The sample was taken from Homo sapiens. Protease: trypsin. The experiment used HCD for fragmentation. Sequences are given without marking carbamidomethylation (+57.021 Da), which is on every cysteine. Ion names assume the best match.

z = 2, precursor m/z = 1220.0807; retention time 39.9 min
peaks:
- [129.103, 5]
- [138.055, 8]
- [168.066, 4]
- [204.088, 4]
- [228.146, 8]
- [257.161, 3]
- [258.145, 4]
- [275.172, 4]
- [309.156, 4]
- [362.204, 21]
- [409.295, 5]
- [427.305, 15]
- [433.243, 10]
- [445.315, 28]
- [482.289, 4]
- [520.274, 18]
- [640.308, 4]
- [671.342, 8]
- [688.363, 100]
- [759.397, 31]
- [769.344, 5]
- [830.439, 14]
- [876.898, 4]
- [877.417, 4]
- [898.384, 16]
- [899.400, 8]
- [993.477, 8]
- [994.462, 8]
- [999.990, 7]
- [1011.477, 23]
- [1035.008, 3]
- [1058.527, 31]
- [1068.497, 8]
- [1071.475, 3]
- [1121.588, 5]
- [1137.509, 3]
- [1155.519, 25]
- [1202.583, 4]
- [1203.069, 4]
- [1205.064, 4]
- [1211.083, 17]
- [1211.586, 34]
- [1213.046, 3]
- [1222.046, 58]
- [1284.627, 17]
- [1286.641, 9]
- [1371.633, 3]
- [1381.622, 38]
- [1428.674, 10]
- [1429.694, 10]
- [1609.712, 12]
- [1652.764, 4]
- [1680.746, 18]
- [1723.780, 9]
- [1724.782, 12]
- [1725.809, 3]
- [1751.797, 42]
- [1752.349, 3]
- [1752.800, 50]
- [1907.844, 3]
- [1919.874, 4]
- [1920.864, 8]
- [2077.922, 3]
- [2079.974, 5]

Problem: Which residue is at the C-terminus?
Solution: K, that is, lysine.

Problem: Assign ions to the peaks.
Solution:
  688.363 y7
  1752.800 b17 iso1
  1751.797 b17
  1381.622 b13
  1211.586 precursor-NH3++
  759.397 y8
  1058.527 y11
  1155.519 b11
  1011.477 b9
  362.204 y3
  1680.746 b16
  520.274 y5
  1211.083 precursor-H2O++
  1284.627 y13
  898.384 b8
  830.439 y9
  1609.712 b15
  433.243 y4
  1428.674 y15
  994.462 b9-NH3
  993.477 b9-H2O
  228.146 b2
  1068.497 b10
  671.342 y7-NH3
  1920.864 b19 iso1
  129.103 y1-H2O
  769.344 b7
  258.145 y2-NH3
  275.172 y2
  1919.874 b19
  1652.764 y17-H2O
  640.308 b6
  257.161 y2-H2O
  1137.509 b11-H2O
  2077.922 b21
  1371.633 y14

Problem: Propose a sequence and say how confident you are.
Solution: ARGPEEEEIGSPEPMAAPASASQK - 99%

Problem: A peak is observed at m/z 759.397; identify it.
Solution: The peak at m/z 759.397 is the ion y8, which here means the last 8 residues (APASASQK), charge 1+.

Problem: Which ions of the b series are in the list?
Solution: b2, b6, b7, b8, b9, b10, b11, b13, b15, b16, b17, b19 and b21.